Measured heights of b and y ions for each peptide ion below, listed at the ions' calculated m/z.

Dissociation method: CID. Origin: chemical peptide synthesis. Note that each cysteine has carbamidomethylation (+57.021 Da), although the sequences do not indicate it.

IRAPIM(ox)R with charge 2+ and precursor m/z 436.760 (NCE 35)
175.119:60% [y1] | 266.649:4% [y4++] | 270.192:52% [b2]
276.187:2% [b5++] | 302.168:3% [y5++] | 322.154:2% [y2]
341.230:23% [b3] | 349.705:16% [b6++] | 380.218:12% [y6++]
532.291:35% [y4] | 551.366:41% [b5] | 603.328:100% [y5]
698.402:81% [b6]

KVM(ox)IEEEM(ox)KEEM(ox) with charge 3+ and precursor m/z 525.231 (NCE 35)
166.053:14% [y1] | 188.107:1% [b3++] | 228.171:1% [b2]
244.649:1% [b4++] | 295.096:4% [y2] | 309.170:3% [b5++]
350.138:10% [y5++] | 375.206:8% [b3] | 414.659:9% [y6++]
424.138:8% [y3] | 438.213:13% [b7++] | 479.181:11% [y7++]
488.290:21% [b4] | 511.730:25% [b8++] | 543.702:5% [y8++]
552.233:17% [y4] | 575.778:5% [b9++] | 600.244:6% [y9++]
617.333:16% [b5] | 640.299:22% [b10++] | 699.269:16% [y5]
704.820:100% [b11++] | 723.296:9% [y11++] | 746.375:11% [b6]
828.311:4% [y6] | 875.418:5% [b7] | 957.354:2% [y7]
1022.453:1% [b8] | 1199.481:1% [y9]

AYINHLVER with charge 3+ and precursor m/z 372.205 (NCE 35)
175.119:2% [y1] | 202.119:1% [y3++] | 235.108:19% [b2]
258.661:1% [y4++] | 300.150:1% [b5++] | 304.162:2% [y2]
327.190:2% [y5++] | 348.192:4% [b3] | 356.692:1% [b6++]
384.212:9% [y6++] | 403.230:2% [y3] | 406.227:1% [b7++]
440.754:100% [y7++] | 462.235:1% [b4] | 470.748:1% [b8++]
516.314:1% [y4] | 522.285:10% [y8++] | 599.294:1% [b5]
653.373:1% [y5] | 712.378:1% [b6] | 767.416:1% [y6]
811.446:1% [b7] | 880.500:1% [y7]

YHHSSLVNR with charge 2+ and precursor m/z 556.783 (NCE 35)
175.119:4% [y1] | 251.161:2% [y4++] | 263.114:1% [b4++]
289.162:2% [y2] | 301.130:62% [b2] | 338.193:1% [y6++]
363.172:1% [b6++] | 388.230:3% [y3] | 406.722:14% [y7++]
412.706:1% [b7++] | 438.188:12% [b3] | 475.252:11% [y8++]
501.314:9% [y4] | 525.220:9% [b4] | 588.346:6% [y5]
612.253:2% [b5] | 675.378:24% [y6] | 725.337:3% [b6]
812.437:100% [y7] | 824.405:2% [b7] | 938.448:2% [b8]
949.496:1% [y8]

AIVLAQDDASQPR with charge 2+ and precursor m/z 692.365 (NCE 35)
272.172:86% [y2] | 284.197:20% [b3] | 337.167:1% [y6++]
397.281:14% [b4] | 400.230:33% [y3] | 458.710:2% [y8++]
468.318:25% [b5] | 487.262:29% [y4] | 494.228:3% [y9++]
550.770:21% [y10++] | 558.299:11% [y5] | 596.377:17% [b6]
600.304:35% [y11++] | 656.846:2% [y12++] | 673.326:20% [y6]
711.404:9% [b7] | 788.353:42% [y7] | 826.430:9% [b8]
897.468:24% [b9] | 916.412:72% [y8] | 984.500:31% [b10]
987.449:62% [y9] | 1100.533:28% [y10] | 1112.558:100% [b11]
1199.601:5% [y11] | 1209.611:1% [b12]

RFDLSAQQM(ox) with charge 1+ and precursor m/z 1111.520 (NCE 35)
419.204:82% [b3] | 532.288:23% [b4] | 580.240:1% [y5]
619.320:6% [b5] | 690.357:14% [b6] | 693.324:5% [y6]
808.351:2% [y7] | 818.416:26% [b7] | 946.474:100% [b8]
955.419:2% [y8]

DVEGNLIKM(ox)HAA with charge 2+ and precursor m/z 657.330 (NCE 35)
215.103:3% [b2] | 298.151:4% [y3] | 344.145:2% [b3]
400.228:1% [y7++] | 401.167:2% [b4] | 435.240:1% [b8++]
445.186:6% [y4] | 457.250:1% [y8++] | 485.761:16% [y9++]
515.210:4% [b5] | 550.282:17% [y10++] | 573.281:22% [y5]
577.287:51% [b10++] | 599.816:21% [y11++] | 612.806:100% [b11++]
628.294:12% [b6] | 686.365:14% [y6] | 741.378:6% [b7]
799.449:8% [y7] | 869.473:2% [b8] | 913.492:4% [y8]
970.514:8% [y9] | 1016.508:8% [b9] | 1099.556:3% [y10]
1153.567:3% [b10] | 1198.625:1% [y11]

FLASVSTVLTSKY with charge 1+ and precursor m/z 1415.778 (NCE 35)
397.208:2% [y3] | 419.229:3% [b4] | 498.256:12% [y4]
518.297:12% [b5] | 605.329:10% [b6] | 611.340:91% [y5]
706.377:11% [b7] | 710.408:47% [y6] | 805.445:27% [b8]
811.456:50% [y7] | 898.488:100% [y8] | 918.529:33% [b9]
997.556:26% [y9] | 1019.577:35% [b10] | 1084.589:58% [y10]
1106.609:20% [b11] | 1155.626:58% [y11] | 1234.704:59% [b12]
1268.710:5% [y12]

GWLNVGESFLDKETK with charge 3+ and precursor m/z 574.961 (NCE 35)
189.105:1% [y3++] | 244.108:13% [b2] | 248.160:1% [y2]
253.153:1% [y4++] | 310.666:1% [y5++] | 357.192:3% [b3]
367.208:1% [y6++] | 377.203:1% [y3] | 440.742:1% [y7++]
471.235:1% [b4] | 484.258:1% [y8++] | 505.298:1% [y4]
548.780:1% [y9++] | 570.303:1% [b5] | 577.290:1% [y10++]
620.325:1% [y5] | 626.825:4% [y11++] | 627.325:4% [b6]
683.846:31% [y12++] | 733.409:1% [y6] | 738.362:1% [b13++]
740.388:100% [y13++] | 788.886:1% [b14++] | 843.400:1% [b8]
880.477:1% [y7] | 967.509:1% [y8] | 990.468:1% [b9]
1153.573:1% [y10] | 1218.579:1% [b11] | 1252.642:1% [y11]
1346.674:1% [b12]